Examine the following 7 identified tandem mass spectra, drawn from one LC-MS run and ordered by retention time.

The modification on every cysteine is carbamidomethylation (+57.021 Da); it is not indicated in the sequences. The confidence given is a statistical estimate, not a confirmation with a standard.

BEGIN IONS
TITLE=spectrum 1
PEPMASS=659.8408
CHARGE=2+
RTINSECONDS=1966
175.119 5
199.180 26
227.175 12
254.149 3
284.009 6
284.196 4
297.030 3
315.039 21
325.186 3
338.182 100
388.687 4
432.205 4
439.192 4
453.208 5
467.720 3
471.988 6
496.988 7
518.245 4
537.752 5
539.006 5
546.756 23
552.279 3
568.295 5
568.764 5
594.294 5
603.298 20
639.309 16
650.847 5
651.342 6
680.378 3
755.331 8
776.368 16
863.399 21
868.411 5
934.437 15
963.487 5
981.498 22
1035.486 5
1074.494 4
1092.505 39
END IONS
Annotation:
175.119 → y1
199.180 → a2
227.175 → b2
284.196 → b3
338.182 → y2
388.687 → y6²⁺
432.205 → y7²⁺
439.192 → int. HSVD
453.208 → y3
467.720 → y8²⁺
518.245 → y9²⁺
537.752 → y10-H2O²⁺
546.756 → y10²⁺
552.279 → y4
594.294 → y11-H2O²⁺
603.298 → y11²⁺
639.309 → y5
680.378 → b7
776.368 → y6
863.399 → y7
934.437 → y8
963.487 → b10-H2O
981.498 → b10
1035.486 → y9
1074.494 → y10-H2O
1092.505 → y10
Call: ILGTASHSVDYR
Estimated confidence: 99%
Lower-ranked matches: nothing close
Molecular formula: C57H91N17O19

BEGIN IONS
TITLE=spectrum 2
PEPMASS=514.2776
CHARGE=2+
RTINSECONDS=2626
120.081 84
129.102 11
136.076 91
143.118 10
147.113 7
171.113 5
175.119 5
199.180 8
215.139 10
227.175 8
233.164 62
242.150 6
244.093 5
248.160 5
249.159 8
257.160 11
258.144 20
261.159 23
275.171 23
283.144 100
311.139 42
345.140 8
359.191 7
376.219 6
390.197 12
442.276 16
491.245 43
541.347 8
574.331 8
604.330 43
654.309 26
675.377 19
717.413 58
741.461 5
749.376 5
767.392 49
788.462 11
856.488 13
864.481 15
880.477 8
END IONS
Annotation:
120.081 → F immonium
129.102 → y1-H2O
136.076 → Y immonium
147.113 → y1
199.180 → int. IL-CO
215.139 → int. LT
227.175 → int. IL
233.164 → int. FI-CO
244.093 → int. DQ
257.160 → y2-H2O
258.144 → y2-NH3
261.159 → int. FI
275.171 → y2
283.144 → a2
311.139 → b2
345.140 → int. TDQ
390.197 → y3
491.245 → y4
604.330 → y5
717.413 → y6
864.481 → y7
Call: YFILTDQK
Estimated confidence: 99%
Lower-ranked matches: nothing close
Molecular formula: C49H74N10O14

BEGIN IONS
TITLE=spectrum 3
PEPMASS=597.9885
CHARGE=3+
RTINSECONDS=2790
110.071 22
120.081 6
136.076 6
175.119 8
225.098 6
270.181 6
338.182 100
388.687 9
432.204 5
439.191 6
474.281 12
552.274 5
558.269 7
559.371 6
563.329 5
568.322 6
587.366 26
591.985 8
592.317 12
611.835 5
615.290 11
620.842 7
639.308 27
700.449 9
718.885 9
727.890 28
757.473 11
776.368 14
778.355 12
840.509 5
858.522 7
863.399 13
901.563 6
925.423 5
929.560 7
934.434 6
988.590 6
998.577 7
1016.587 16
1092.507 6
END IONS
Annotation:
110.071 → H immonium
120.081 → F immonium
136.076 → Y immonium
175.119 → y1
225.098 → int. SH
338.182 → y2
388.687 → y6²⁺
432.204 → y7²⁺
439.191 → int. HSVD
474.281 → b4
552.274 → y4
559.371 → a5
568.322 → b11-H2O²⁺
587.366 → b5
591.985 → precursor-H2O³⁺
592.317 → precursor-NH3³⁺
611.835 → b12-H2O²⁺
620.842 → b12²⁺
639.308 → y5
700.449 → b6
718.885 → b14-H2O²⁺
727.890 → b14²⁺
757.473 → b7
776.368 → y6
840.509 → b8-H2O
858.522 → b8
863.399 → y7
901.563 → a9
929.560 → b9
934.434 → y8
988.590 → a10
998.577 → b10-H2O
1016.587 → b10
1092.507 → y10
Call: RGLFILGTASHSVDYR
Estimated confidence: 99%
Lower-ranked matches: nothing close
Molecular formula: C80H126N24O23

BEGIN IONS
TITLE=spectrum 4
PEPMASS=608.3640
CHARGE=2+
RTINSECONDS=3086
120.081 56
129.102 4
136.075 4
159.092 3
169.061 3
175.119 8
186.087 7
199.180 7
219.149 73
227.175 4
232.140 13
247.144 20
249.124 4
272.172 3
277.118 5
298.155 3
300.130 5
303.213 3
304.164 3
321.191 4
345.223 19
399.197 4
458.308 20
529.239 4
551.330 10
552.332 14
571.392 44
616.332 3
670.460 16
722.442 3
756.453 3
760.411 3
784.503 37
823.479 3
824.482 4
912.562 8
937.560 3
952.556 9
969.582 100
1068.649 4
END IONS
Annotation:
120.081 → F immonium
175.119 → y1
186.087 → int. GQ
199.180 → int. LI-CO
219.149 → a2
227.175 → int. LI
232.140 → y2
247.144 → b2
300.130 → int. GQN
304.164 → b3
345.223 → y3
399.197 → int. VGQN
458.308 → y4
529.239 → b5-NH3
571.392 → y5
670.460 → y6
784.503 → y7
912.562 → y8
952.556 → y9-NH3
969.582 → y9
1068.649 → y10
Call: FVGQNVLILGR
Estimated confidence: 99%
Lower-ranked matches: nothing close
Molecular formula: C56H94N16O14

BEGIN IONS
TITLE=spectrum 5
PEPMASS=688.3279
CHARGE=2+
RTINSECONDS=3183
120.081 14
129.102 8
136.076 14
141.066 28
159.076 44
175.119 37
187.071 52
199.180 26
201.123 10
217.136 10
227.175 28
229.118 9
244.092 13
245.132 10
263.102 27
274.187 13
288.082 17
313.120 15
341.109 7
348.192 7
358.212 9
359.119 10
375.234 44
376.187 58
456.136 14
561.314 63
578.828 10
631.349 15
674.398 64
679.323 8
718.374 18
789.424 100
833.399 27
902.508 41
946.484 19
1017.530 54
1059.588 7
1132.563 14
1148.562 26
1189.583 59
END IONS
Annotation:
159.076 → a2
175.119 → y1
187.071 → b2
201.123 → int. TV
229.118 → int. DL
244.092 → b3
274.187 → y2
288.082 → int. GDD
341.109 → b4-H2O
358.212 → y3-NH3
359.119 → b4
375.234 → y3
456.136 → b5-H2O
561.314 → y4
674.398 → y5
679.323 → precursor-H2O²⁺
789.424 → y6
902.508 → y7
1017.530 → y8
1132.563 → y9
1189.583 → y10
Call: GEGDDLDLWTVR
Estimated confidence: 99%
Lower-ranked matches: nothing close
Molecular formula: C59H90N16O22

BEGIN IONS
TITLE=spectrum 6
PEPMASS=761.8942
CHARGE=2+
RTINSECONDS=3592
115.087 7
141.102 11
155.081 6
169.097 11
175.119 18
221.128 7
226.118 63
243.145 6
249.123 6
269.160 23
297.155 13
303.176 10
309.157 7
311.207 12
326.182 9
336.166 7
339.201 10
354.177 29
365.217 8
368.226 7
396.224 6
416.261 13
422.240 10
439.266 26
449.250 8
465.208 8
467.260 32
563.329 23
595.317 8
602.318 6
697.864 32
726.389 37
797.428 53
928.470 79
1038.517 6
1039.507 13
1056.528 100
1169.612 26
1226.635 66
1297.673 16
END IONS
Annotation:
141.102 → int. PA-CO
155.081 → int. GP
169.097 → int. PA
175.119 → y1
226.118 → b3
269.160 → a4
297.155 → b4
303.176 → y2
326.182 → a5
336.166 → b5-H2O
339.201 → int. PAGL
354.177 → b5
416.261 → y3
439.266 → a6
449.250 → b6-H2O
467.260 → b6
563.329 → y4
595.317 → b7
697.864 → y12²⁺
726.389 → y5
797.428 → y6
928.470 → y7
1039.507 → y8-NH3
1056.528 → y8
1169.612 → y9
1226.635 → y10
1297.673 → y11
Call: AGPAGLQMAYFLQR
Estimated confidence: 99%
Lower-ranked matches: nothing close
Molecular formula: C69H107N19O18S

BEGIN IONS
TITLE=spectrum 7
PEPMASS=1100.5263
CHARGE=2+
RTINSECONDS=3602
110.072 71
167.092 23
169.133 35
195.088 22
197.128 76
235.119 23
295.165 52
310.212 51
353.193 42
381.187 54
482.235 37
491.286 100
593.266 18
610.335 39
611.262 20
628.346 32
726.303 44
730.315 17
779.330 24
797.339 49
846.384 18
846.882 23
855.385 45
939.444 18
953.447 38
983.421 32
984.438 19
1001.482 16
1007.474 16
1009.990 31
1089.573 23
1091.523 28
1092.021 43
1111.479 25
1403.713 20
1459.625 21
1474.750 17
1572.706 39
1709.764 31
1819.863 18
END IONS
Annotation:
110.072 → H immonium
167.092 → int. GH-CO
169.133 → int. PV-CO
195.088 → int. GH
197.128 → int. PV
235.119 → int. HP
295.165 → y2
310.212 → int. PVI
353.193 → a4
381.187 → b4
482.235 → b5
491.286 → y4
593.266 → b6-H2O
628.346 → y5
726.303 → b7
730.315 → b13²⁺
779.330 → b8-H2O
797.339 → b8
846.384 → b15-H2O²⁺
846.882 → b15-H2O²⁺ isotope
855.385 → b15²⁺
953.447 → b17²⁺
983.421 → b9
1001.482 → b18-NH3²⁺
1007.474 → y17²⁺
1009.990 → b18²⁺
1089.573 → y9
1091.523 → precursor-H2O²⁺
1092.021 → precursor-NH3²⁺
1111.479 → b10
1403.713 → y11
1459.625 → b13
1474.750 → y12
1572.706 → b14
1709.764 → b15
1819.863 → y15
Call: SVGHTEDAWQSNFLHPVIY
Estimated confidence: 99%
Lower-ranked matches: nothing close
Molecular formula: C101H142N26O30

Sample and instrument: Organism(s): Homo sapiens. Fragmentation type: HCD.